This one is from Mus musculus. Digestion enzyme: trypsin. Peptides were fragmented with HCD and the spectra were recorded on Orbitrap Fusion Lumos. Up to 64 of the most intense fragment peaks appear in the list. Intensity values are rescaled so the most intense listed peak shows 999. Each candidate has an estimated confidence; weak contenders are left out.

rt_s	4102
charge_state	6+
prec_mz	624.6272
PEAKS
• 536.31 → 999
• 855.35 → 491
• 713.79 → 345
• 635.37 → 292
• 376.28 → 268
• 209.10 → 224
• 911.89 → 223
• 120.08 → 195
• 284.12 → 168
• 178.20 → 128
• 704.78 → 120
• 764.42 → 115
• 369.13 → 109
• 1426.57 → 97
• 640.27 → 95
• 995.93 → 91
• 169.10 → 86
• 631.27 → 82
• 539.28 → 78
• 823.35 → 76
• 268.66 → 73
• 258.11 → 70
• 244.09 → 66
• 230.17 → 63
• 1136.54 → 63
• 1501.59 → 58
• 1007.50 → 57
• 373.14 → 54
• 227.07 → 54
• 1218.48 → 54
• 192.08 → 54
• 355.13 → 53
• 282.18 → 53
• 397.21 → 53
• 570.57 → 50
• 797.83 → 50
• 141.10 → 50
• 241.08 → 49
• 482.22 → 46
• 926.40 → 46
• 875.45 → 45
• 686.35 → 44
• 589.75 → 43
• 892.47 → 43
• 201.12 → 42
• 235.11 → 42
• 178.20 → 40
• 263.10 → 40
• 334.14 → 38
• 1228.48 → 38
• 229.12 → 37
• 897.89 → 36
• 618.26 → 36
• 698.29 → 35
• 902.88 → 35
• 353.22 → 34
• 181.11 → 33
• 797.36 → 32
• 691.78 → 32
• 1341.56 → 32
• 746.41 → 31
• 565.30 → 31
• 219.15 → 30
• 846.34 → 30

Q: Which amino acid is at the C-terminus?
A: Lysine, written K.

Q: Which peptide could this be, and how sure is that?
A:
1. AHC(+57.02)LSEVEHDTM(+15.99)PADLPAIAADFVEDQEVC(+57.02)K(+229.16) | 0.99

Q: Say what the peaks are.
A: 376.28 (y1), 536.31 (y2), 268.66 (y2^2), 635.37 (y3), 764.42 (y4), 892.47 (y5), 1007.50 (y6), 1136.54 (y7), 209.10 (b2), 369.13 (b3), 482.22 (b4), 698.29 (b6), 797.36 (b7), 926.40 (b8), 589.75 (b10^2), 640.27 (b11^2), 1426.57 (b12), 713.79 (b12^2), 797.83 (b14^2), 855.35 (b15^2), 570.57 (b15^3), 911.89 (b16^2), 995.93 (b18^2), 746.41 (y4-H2O), 875.45 (y5-NH3), 631.27 (b11-H2O^2), 704.78 (b12-H2O^2), 846.34 (b15-H2O^2), 902.88 (b16-H2O^2), 181.11 (a2), 141.10 (internal-PA-CO), 169.10 (internal-PA), 201.12 (internal-LS), 229.12 (internal-EV), 235.11 (internal-DF-CO), 244.09 (internal-DQ), 258.11 (internal-QE), 263.10 (internal-DF), 282.18 (internal-LPA), 284.12 (internal-PAD), 334.14 (internal-ADF), 353.22 (internal-PAIA), 355.13 (internal-EDQ-H2O), 373.14 (internal-EDQ), 397.21 (internal-PADL), 539.28 (internal-PAIAAD), 565.30 (internal-PADLPA), 120.08 (Imm-F), 230.17 (cleaved tag)

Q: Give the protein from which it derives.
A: Albumin (Alb, P07724), residues 311 to 341.

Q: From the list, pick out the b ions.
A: b2, b3, b4, b6, b7, b8, b10, b11, b12, b14, b15, b16 and b18.

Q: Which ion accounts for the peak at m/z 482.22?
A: m/z: 482.22 | Ion: b4 | Description: the first 4 residues (AHCL), charge 1+

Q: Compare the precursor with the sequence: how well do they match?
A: Calc. m/z 624.6267, error +0.9 ppm.